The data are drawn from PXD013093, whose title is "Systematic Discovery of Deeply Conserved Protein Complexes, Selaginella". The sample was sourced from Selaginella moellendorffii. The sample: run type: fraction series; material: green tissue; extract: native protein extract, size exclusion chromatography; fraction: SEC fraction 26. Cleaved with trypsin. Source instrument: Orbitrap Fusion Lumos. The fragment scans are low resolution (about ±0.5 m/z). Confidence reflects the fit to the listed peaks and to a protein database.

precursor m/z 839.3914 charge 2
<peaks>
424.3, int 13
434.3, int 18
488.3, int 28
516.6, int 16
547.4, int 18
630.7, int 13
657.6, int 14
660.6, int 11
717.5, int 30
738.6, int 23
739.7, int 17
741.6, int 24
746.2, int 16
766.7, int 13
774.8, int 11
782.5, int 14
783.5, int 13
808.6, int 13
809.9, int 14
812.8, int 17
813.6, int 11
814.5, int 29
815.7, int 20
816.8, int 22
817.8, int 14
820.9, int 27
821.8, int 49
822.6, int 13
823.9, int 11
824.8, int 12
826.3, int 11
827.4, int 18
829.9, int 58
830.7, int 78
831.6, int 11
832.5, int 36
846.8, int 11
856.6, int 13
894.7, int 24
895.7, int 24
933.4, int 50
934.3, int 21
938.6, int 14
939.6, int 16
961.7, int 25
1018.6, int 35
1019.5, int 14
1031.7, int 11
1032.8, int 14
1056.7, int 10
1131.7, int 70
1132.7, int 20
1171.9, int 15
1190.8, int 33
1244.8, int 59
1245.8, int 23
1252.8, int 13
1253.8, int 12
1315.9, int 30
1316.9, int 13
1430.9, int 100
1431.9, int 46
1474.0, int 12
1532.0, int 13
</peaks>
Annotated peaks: 488.3 b4, 547.4 y5, 660.6 y6, 717.5 b6, 766.7 b13++, 814.5 b7-H2O, 830.7 precursor-H2O++, 832.5 b7, 846.8 y7, 961.7 y8, 1018.6 b8, 1019.5 b8 M+1, 1131.7 b9, 1132.7 b9 M+1, 1190.8 y10, 1244.8 b10, 1245.8 b10 M+1, 1315.9 b11, 1316.9 b11 M+1, 1430.9 b12, 1431.9 b12 M+1, 1532.0 b13
Putative IDs:
1) RDTDNDDWIIADTK [near certain, 99%]
Monoisotopic mass: 1676.7642 Da | Precursor mass error: +2.4 ppm | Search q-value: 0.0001 | Stretches of unproven order: R1-D4, N5-D6